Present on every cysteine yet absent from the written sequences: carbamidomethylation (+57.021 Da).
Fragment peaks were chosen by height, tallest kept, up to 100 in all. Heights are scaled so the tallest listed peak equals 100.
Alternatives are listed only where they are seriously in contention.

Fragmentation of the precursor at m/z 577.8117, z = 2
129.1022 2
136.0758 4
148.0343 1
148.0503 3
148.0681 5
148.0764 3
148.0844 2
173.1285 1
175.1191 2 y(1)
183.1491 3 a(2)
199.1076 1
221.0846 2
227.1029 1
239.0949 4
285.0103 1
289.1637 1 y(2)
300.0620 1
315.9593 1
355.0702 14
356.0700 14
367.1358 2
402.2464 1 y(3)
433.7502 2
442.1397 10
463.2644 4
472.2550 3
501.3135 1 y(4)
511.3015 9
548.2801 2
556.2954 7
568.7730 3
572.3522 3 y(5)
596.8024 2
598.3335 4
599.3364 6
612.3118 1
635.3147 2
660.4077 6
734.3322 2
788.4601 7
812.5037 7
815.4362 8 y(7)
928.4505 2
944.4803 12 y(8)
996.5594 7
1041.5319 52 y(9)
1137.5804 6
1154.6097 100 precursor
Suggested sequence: LPEDQAVINR 0.99
Elemental formula: C49H83N15O17; Precursor error: -0.3 ppm; Protein match: Dihydroorotate dehydrogenase (quinone), mitochondrial (Dhodh, O35435); Neutral mass: 1153.609 Da

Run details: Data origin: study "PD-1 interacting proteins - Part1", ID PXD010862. The analysed material came from Mus musculus. Conditions of this sample: material: CD4+ effector T cells; extract: Strep-Tactin affinity purification of PD-1 complexes. Enzyme used for proteolysis: trypsin. The instrument was Orbitrap Fusion Lumos. Where isotope peaks gave a fragment's charge, it was converted to its singly charged m/z.